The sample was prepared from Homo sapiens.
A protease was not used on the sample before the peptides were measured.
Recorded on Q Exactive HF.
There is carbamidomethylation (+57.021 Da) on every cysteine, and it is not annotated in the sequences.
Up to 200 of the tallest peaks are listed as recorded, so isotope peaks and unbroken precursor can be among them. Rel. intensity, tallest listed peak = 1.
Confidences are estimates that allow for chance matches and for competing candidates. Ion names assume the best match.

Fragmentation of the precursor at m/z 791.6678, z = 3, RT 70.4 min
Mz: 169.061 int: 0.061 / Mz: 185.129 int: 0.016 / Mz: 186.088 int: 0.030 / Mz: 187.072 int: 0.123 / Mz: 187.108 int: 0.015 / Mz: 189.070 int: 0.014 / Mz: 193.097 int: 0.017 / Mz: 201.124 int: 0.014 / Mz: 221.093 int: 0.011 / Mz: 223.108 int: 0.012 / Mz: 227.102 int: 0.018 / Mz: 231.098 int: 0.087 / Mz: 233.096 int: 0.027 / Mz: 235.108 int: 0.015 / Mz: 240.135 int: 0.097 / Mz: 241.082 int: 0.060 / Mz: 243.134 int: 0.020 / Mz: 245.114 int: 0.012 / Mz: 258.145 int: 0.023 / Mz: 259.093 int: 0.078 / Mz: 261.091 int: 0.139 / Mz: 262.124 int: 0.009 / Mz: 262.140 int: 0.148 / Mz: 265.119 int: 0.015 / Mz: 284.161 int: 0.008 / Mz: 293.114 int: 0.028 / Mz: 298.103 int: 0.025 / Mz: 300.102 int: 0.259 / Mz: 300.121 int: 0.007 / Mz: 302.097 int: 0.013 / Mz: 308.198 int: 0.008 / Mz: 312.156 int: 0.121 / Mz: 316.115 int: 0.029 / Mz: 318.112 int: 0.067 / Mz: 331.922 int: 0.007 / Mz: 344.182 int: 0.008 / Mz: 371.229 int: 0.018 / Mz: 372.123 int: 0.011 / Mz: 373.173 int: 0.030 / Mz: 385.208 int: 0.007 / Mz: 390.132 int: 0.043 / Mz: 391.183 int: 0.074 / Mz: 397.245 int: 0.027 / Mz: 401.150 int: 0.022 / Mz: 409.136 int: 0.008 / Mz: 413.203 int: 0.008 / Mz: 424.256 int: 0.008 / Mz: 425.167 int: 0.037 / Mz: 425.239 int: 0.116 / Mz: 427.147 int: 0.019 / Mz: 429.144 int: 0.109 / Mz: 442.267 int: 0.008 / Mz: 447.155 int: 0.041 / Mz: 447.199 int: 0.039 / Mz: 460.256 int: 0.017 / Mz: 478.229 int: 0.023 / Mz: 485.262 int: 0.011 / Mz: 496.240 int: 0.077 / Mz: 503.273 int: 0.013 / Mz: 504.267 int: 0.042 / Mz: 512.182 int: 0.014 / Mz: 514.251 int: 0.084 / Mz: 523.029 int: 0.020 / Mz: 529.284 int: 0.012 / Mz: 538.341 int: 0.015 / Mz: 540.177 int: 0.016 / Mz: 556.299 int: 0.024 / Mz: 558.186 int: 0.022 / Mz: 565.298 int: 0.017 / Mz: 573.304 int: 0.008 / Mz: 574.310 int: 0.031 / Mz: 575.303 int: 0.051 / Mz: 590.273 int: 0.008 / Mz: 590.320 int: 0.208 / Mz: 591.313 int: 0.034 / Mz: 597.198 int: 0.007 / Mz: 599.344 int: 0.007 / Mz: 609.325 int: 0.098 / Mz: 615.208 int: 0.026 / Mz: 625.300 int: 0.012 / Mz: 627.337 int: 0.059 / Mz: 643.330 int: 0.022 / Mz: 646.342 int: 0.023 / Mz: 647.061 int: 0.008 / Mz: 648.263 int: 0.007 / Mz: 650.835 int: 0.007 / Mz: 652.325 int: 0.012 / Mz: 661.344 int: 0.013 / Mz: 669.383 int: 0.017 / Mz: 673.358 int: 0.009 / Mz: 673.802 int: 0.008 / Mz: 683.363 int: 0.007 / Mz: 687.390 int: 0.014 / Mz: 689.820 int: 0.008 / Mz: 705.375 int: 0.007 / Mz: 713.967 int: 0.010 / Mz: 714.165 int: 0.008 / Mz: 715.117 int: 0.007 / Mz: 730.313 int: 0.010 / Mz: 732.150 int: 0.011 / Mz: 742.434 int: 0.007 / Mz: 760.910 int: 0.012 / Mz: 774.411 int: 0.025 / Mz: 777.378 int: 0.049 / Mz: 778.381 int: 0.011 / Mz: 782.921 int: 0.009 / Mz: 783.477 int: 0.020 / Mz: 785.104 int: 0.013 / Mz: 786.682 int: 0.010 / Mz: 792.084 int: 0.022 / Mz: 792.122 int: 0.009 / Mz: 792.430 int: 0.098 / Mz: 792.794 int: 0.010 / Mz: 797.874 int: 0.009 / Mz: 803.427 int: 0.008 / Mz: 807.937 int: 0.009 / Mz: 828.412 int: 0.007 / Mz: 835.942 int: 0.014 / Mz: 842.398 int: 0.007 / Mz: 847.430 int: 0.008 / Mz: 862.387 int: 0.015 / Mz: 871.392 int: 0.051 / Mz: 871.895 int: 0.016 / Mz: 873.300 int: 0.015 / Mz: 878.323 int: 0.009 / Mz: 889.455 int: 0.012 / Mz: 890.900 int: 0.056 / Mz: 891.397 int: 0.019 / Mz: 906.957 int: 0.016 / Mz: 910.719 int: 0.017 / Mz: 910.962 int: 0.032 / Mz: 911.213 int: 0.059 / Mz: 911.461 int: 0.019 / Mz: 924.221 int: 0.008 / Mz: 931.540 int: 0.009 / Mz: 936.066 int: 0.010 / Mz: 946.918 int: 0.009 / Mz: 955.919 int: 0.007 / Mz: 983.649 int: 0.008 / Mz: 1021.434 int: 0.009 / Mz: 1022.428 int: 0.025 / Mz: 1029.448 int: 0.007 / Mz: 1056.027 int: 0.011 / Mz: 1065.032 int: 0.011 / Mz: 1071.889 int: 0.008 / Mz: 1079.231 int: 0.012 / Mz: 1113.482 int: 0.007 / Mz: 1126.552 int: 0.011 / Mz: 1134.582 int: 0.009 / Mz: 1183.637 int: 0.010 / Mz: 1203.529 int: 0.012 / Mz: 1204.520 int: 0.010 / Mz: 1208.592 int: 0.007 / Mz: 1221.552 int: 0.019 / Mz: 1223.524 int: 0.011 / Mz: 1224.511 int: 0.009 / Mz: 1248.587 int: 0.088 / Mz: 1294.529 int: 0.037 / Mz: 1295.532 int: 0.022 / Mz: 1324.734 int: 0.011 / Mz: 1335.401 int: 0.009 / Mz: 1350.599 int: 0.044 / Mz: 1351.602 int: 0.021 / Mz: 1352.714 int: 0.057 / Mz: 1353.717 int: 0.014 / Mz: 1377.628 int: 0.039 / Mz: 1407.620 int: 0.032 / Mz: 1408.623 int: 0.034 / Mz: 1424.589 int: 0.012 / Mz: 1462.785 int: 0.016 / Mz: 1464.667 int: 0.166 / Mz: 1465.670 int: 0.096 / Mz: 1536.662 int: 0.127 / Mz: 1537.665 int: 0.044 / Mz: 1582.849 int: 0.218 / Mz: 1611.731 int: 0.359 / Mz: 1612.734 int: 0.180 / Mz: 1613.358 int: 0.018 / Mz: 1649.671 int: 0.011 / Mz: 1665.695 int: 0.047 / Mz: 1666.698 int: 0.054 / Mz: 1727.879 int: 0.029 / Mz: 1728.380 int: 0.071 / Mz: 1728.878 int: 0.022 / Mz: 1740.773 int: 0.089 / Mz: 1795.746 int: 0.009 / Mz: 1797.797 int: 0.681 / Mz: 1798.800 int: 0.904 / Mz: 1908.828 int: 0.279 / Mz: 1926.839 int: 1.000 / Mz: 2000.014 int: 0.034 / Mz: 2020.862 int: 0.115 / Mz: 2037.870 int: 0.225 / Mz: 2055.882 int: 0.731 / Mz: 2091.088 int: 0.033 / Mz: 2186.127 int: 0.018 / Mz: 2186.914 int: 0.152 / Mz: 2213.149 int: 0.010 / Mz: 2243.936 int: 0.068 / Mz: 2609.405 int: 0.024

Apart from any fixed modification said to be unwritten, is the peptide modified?
No reportable modification.

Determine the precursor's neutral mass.
Take the m/z, subtract 1.00728, multiply what remains by 3, and you get 2371.982 Da.

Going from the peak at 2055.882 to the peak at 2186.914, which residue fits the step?
That is a gap of 131.032, so it matches methionine (M) (residue mass 131.040).

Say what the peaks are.
262.140 y2 | 391.183 y3 | 504.267 y4 | 575.303 y5 | 646.342 y6 | 777.378 y7 | 1248.587 y11 | 1377.628 y12 | 1464.667 y13 | 1611.731 y14 | 1740.773 y15 | 1797.797 y16 | 1926.839 y17 | 2055.882 y18 | 2186.914 y19 | 2243.936 y20 | 187.072 b2 | 318.112 b3 | 447.155 b4 | 245.114 y2-NH3 | 373.173 y3-H2O | 1908.828 y17-H2O | 2037.870 y18-H2O | 169.061 b2-H2O | 300.102 b3-H2O | 429.144 b4-H2O | 558.186 b5-H2O | 615.208 b6-H2O | 185.129 int. AL | 189.070 int. GM | 231.098 int. EE-CO | 233.096 int. ME-CO | 235.108 int. FS | 240.135 int. EK-H2O | 241.082 int. EE-H2O | 243.134 int. LE | 258.145 int. EK | 259.093 int. EE | 261.091 int. ME | 298.103 int. EEG-H2O | 316.115 int. EEG | 371.229 int. LEK | 372.123 int. MEE-H2O | 385.208 int. AALE | 390.132 int. MEE | 442.267 int. ALEK | 778.381 y7+i | 1465.670 y13+i | 1612.734 y14+i | 1798.800 y16+i

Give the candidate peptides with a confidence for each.
* EGMEEGEFSEAREDMAALEKD [0.99]

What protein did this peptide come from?
Tubulin alpha-1A chain (TUBA1A, Q71U36), residues 411 to 431; the same sequence is also encoded elsewhere (other genes: 3).